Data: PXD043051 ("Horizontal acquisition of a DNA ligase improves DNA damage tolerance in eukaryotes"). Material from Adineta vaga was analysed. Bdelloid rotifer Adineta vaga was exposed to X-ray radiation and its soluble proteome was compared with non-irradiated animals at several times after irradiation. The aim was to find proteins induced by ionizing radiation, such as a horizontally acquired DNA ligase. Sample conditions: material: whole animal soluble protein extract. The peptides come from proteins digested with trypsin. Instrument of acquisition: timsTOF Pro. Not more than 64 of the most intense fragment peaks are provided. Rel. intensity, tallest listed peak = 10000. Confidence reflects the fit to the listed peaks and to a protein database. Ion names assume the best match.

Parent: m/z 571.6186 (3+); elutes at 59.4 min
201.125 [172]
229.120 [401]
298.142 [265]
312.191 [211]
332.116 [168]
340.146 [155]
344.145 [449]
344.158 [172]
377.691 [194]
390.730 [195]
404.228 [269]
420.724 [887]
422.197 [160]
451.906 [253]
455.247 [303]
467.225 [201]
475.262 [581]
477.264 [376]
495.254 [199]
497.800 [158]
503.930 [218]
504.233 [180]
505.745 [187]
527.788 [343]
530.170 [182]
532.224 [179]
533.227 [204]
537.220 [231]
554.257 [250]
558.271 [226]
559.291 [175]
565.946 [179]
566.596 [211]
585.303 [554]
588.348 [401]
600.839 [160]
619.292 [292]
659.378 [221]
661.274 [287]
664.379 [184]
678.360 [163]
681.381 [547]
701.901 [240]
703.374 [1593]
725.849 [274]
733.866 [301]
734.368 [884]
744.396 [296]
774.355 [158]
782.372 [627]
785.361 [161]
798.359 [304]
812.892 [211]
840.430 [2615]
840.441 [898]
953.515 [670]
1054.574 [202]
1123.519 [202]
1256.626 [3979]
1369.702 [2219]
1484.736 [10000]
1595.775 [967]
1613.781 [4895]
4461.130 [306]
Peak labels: 404.228 (y3); 475.262 (y4); 588.348 (y5); 703.374 (y6); 840.430 (y7); 420.724 (y7^2); 953.515 (y8); 477.264 (y8^2); 1054.574 (y9); 527.788 (y9^2); 585.303 (y10^2); 1256.626 (y11); 1369.702 (y12); 1484.736 (y13); 1613.781 (y14); 229.120 (b2); 344.145 (b3); 505.745 (b9^2); 733.866 (y13-H2O^2); 734.368 (y13-NH3^2); 1595.775 (y14-H2O); 554.257 (b10-H2O^2); 201.125 (a2); 565.946 (precursor-NH3^3); 467.225 (DTLH internal)
Peptide: VEDLSDTLHDIATQR (prob. 99%)
PTMs: none
Molecular formula: C71H117N21O28
Theoretical neutral mass: 1711.8377 Da
Error: -2.2 ppm
Neutral mass: 1711.834 Da
Order not shown by the fragments: T13-R15